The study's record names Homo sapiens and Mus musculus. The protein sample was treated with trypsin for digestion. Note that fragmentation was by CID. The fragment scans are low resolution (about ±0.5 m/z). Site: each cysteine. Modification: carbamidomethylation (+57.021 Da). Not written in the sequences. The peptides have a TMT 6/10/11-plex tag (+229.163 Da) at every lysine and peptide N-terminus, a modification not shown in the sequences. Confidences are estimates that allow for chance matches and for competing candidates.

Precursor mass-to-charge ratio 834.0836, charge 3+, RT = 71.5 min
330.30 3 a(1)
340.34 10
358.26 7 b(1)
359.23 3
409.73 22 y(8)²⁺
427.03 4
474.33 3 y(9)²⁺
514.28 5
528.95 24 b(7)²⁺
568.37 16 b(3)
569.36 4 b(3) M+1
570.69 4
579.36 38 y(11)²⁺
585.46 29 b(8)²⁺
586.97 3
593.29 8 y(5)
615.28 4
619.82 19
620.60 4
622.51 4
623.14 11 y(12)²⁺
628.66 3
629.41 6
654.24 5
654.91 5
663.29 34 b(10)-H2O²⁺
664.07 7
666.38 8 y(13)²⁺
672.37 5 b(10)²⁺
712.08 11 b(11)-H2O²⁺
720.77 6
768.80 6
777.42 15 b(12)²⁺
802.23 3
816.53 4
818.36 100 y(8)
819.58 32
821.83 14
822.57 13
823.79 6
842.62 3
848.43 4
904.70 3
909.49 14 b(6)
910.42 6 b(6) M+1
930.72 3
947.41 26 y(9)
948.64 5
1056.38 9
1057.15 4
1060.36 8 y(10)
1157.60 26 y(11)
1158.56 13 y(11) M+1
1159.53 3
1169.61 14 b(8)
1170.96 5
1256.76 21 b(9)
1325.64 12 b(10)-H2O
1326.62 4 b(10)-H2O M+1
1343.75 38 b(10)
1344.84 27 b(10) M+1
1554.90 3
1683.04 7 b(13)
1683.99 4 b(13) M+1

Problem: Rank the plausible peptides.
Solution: QPLPDEFLSSPLEPGACNGSR
Reliability: 99%

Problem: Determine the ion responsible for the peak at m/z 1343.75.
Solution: Peak m/z 1343.75 -> b(10): the first 10 residues (QPLPDEFLSS), charge 1+.

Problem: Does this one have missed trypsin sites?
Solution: None were missed.